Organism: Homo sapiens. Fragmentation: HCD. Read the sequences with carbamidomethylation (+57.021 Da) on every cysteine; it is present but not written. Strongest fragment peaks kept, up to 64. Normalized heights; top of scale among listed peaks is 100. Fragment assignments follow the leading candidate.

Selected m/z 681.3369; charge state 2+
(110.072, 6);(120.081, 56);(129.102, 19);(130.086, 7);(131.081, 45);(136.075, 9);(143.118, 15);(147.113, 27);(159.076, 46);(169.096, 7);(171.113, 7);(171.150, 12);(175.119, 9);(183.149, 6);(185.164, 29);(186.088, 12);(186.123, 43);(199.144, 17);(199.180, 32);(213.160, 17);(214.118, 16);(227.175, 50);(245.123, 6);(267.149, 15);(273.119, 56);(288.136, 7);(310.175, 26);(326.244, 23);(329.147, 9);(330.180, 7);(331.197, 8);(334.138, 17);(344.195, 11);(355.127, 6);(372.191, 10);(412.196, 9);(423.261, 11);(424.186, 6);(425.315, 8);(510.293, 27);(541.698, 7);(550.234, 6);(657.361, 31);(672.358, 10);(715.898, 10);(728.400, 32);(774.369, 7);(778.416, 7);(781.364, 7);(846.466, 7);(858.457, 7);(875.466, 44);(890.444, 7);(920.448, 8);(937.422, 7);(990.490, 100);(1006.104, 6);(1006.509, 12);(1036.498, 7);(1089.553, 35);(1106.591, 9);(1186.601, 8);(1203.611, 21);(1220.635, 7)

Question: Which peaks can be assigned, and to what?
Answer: y1 +K 147.11, y2 +Y 310.18, y3 +L 423.26, y4 +S 510.29, y5 +F 657.36, y6 +A 728.40, y7 +F 875.47, y8 +D 990.49, y9 +V 1089.55, y10 +N 1203.61, b2 +SA 159.08, b3 +N 273.12, b4 +V 372.19, y1-18 129.10, y1-17 130.09, a2 131.08, a3 245.12, a4 344.20, internal-AN 186.09, internal-NV-28 186.12, internal-NV 214.12, internal-NVD 329.15, internal-DFA 334.14, Imm-F 120.08, Imm-Y 136.08

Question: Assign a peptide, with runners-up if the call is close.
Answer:
  SANVDFAFSLYK (99%)